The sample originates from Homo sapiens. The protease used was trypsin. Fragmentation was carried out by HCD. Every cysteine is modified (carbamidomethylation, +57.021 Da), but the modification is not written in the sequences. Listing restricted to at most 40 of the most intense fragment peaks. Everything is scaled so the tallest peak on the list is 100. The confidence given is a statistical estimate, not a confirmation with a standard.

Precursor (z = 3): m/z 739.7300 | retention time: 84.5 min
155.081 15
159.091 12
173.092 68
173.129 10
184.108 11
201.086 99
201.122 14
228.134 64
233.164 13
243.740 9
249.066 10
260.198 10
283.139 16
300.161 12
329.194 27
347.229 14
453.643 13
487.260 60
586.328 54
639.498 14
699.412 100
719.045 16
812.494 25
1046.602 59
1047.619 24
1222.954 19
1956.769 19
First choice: (carb)-AEVQKLQMEAPHIIVGTPGR
Assignment confidence: uncertain
Other contenders: AEVQK(carb)LQMEAPHIIVGTPGR, uncertain
Organism: Homo sapiens
Ions assigned for the leading candidate:
y3	329.194
y5	487.260
y6	586.328
y7	699.412
y8	812.494
y10	1046.602
b5++	300.161
PG internal	155.081
EA-CO internal	173.092
EA internal	201.086
VQ internal	228.134